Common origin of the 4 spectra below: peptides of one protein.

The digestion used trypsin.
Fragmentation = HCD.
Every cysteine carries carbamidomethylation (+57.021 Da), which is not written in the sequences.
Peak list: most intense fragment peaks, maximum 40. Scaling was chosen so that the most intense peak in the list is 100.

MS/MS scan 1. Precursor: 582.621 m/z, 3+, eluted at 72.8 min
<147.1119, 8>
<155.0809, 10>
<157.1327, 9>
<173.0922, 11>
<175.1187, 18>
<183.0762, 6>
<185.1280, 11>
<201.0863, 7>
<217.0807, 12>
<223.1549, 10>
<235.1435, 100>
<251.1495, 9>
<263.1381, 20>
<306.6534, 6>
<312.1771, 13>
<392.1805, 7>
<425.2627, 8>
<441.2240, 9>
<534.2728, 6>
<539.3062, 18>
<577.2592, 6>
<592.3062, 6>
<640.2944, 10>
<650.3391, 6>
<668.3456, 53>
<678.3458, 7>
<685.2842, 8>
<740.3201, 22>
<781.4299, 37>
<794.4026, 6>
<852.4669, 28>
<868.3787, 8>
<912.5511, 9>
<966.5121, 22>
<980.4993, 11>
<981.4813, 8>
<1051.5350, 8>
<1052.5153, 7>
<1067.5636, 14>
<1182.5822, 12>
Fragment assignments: y1+ at 175.12 | y2+ at 312.18 | y3+ at 425.26 | y4+ at 539.31 | y5+ at 668.35 | y6+ at 781.43 | y7+ at 852.47 | y8+ at 966.51 | y9+ at 1067.56 | y10+ at 1182.58 | b2+ at 263.14 | b3+ at 392.18 | y5-H2O+ at 650.34 | a2+ at 235.14 | int(AT-H2O) at 155.08 | int(AI-CO) at 157.13 | int(AT) at 173.09 | int(EA-H2O) at 183.08 | int(AI) at 185.13 | int(EA) at 201.09 | int(TD) at 217.08 | int(LH-CO) at 223.15 | int(LH) at 251.15
Potential peptides: {"YVEATDTNAIENLHR": 0.99}

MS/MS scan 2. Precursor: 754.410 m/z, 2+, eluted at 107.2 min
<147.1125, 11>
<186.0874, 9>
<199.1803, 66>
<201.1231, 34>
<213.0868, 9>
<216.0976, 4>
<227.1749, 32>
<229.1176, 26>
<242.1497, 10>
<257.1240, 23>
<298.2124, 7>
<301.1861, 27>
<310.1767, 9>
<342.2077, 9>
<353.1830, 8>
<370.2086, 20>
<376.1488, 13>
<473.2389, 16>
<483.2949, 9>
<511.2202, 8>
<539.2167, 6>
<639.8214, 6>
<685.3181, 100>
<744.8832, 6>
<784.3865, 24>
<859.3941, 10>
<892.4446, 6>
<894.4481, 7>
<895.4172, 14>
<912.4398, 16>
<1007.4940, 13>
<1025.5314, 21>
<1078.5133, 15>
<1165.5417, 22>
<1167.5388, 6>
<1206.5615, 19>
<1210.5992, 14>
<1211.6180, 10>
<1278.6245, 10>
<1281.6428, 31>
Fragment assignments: y1+ at 147.11 | y2+ at 310.18 | y3+ at 473.24 | y5+ at 685.32 | y6+ at 784.39 | y7+ at 912.44 | y8+ at 1025.53 | y10+ at 1210.60 | y11+ at 1281.64 | b2+ at 227.17 | b3+ at 298.21 | b5+ at 483.29 | y7-NH3+ at 895.42 | a2+ at 199.18 | int(GQ) at 186.09 | int(PD) at 213.09 | int(QI) at 242.15 | int(AGQ) at 257.12 | int(QIQ) at 370.21 | int(PDY) at 376.15 | int(PDYY) at 539.22
Potential peptides: {"IIAGQIQVPDYYK": 0.99}

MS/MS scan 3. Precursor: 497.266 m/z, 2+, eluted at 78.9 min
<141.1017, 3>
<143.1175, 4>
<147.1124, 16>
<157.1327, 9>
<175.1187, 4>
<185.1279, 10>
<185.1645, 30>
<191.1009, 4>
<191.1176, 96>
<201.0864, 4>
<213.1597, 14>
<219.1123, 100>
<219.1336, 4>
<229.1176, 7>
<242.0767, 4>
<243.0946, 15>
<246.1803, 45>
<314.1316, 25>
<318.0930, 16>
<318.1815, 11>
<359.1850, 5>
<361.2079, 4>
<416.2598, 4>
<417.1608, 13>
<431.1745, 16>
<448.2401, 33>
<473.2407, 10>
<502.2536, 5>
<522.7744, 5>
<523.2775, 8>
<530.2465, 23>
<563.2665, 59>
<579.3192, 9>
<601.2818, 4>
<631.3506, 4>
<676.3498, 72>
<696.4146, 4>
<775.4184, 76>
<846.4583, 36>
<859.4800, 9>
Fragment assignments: y1+ at 147.11 | y2+ at 246.18 | y3+ at 361.21 | y4+ at 448.24 | y5+ at 563.27 | y6+ at 676.35 | y7+ at 775.42 | y8+ at 846.46 | b2+ at 219.11 | b3+ at 318.18 | a2+ at 191.12 | int(VI-CO) at 185.16 | int(VI) at 213.16 | int(ID) at 229.12 | int(DSD) at 318.09 | int(DSDV) at 417.16 | int(IDSD) at 431.17
Potential peptides: {"FAVIDSDVK": 0.99}

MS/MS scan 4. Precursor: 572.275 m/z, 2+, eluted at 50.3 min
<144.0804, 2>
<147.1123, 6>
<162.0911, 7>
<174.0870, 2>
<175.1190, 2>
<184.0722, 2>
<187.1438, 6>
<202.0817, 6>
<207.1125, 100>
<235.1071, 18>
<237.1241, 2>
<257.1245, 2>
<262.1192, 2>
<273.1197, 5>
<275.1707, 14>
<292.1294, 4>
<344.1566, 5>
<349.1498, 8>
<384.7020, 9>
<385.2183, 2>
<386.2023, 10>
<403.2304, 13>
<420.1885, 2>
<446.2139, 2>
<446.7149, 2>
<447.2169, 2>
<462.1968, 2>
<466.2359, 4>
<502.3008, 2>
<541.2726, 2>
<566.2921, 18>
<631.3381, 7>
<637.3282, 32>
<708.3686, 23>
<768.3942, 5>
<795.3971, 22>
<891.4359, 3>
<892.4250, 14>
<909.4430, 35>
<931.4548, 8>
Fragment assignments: y1+ at 147.11 | y3+ at 275.17 | y4+ at 403.23 | y5+ at 566.29 | y6+ at 637.33 | y7+ at 708.37 | y8+ at 795.40 | y9+ at 909.44 | b2+ at 235.11 | b3+ at 349.15 | y4-H2O+ at 385.22 | y4-NH3+ at 386.20 | y9-H2O+ at 891.44 | y9-H2O++ at 446.21 | y9-NH3++ at 446.71 | a2+ at 207.11 | int(NS-CO) at 174.09 | int(NS-H2O) at 184.07 | int(NS) at 202.08 | int(QGA) at 257.12 | int(FN) at 262.12 | int(NSA) at 273.12 | int(YQ) at 292.13 | int(NSAA) at 344.16 | int(FNSA) at 420.19 | y9-NH3++ 13C at 447.22
Potential peptides: {"SFNSAAYQGAK": 0.99}

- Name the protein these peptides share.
  BMP family ABC transporter substrate-binding protein (B9G79_16100, A0A1Z3NBX7, Bdellovibrio bacteriovorus).

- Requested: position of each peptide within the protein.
  SFNSAAYQGAK (38-48), YVEATDTNAIENLHR (60-74), FAVIDSDVK (107-115), IIAGQIQVPDYYK (312-324).

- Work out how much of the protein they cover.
  The protein has 326 residues and they cover 48 of them (15%).